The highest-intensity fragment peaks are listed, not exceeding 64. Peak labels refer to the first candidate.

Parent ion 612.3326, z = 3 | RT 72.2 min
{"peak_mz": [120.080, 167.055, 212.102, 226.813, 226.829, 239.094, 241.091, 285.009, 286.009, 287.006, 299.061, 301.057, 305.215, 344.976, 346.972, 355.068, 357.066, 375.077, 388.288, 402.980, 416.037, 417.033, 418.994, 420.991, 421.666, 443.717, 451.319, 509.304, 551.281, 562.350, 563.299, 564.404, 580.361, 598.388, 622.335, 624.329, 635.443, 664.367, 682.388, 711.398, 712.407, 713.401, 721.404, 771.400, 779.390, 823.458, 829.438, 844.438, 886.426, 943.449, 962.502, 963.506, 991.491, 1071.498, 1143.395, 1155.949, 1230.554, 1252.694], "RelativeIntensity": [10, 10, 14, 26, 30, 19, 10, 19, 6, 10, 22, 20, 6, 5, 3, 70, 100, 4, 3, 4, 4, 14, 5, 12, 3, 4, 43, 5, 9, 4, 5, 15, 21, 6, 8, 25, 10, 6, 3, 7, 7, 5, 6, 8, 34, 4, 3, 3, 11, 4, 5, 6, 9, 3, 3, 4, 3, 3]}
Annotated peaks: y1 451.319; y2 564.404; y3 635.443; b2 509.304; b3 624.329; b4 771.400; b5 886.426; b6 943.449; b7 1071.498; immonium F 120.080; cleaved tag 305.215
Best hit: [+304.2071]-GFDFDGQEALK[+304.2071], 0.99
Calculated monoisotopic mass: 1833.9758 Da
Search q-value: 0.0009

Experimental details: For digestion, trypsin was used. The data come from Orbitrap Fusion Lumos.